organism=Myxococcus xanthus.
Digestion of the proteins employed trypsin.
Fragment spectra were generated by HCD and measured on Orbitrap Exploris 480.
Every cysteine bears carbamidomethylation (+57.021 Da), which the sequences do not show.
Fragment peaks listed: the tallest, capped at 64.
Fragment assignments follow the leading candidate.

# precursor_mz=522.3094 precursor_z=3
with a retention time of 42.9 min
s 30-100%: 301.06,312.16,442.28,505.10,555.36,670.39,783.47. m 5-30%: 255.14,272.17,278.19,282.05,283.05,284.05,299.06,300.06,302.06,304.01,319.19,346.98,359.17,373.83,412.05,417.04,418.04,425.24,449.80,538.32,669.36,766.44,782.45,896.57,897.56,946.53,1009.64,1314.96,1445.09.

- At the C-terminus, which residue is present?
  Arginine, written R.

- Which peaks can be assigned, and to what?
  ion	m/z
y2	272.17
y4	442.28
y5	555.36
y5^2+	278.19
y6	670.39
y7	783.47
y8	896.57
y9	1009.64
b6	669.36
b7	782.45
y2-17	255.14
y5-17	538.32
y7-17	766.44
internal PDV	312.16
internal PDVL	425.24

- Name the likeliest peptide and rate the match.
  1) LMPDVLLLDLGLPR (99%)

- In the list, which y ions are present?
  y2, y4, y5, y6, y7, y8 and y9.

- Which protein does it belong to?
  Response regulator transcription factor (HNV28_36265, A0A7Y4IQY8), residues 61 to 74; it is shared, with other genes numbering 1.

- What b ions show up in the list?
  b6 and b7.

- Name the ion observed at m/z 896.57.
  That peak, m/z 896.57, is y8: the last 8 residues (LLDLGLPR), charge 1+.